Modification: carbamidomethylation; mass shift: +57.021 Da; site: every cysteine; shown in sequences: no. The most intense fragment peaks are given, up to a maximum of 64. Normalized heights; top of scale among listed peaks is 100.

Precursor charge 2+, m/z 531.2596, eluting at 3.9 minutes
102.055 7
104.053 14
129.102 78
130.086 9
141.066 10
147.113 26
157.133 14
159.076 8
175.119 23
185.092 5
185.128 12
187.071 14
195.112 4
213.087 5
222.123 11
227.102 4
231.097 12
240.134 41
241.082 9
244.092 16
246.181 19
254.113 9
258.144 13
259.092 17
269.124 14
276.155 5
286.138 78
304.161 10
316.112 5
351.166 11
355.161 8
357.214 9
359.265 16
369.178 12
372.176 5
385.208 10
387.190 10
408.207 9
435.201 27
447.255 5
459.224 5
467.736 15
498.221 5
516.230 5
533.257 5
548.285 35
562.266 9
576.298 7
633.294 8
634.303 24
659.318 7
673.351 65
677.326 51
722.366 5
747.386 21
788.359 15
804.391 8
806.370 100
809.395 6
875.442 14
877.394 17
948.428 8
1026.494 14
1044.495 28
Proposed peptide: ADGALTQEEK (0.99)
Mods: none
Formula: C43H72N12O19
Theoretical neutral mass: 1060.5037 Da
Mass error: +0.9 ppm
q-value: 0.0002
Fragment matches: 102.06 -> imm E; 129.10 -> y1-H2O; 130.09 -> y1-NH3; 147.11 -> y1; 159.08 -> a2; 187.07 -> b2; 244.09 -> b3; 258.14 -> y2-H2O; 276.16 -> y2; 387.19 -> y3-H2O; 516.23 -> y4-NH3; 533.26 -> y4; 634.30 -> y5; 747.39 -> y6; 875.44 -> y8

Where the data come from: Enzyme used for proteolysis: trypsin. Spectra were acquired on Orbitrap Fusion Lumos.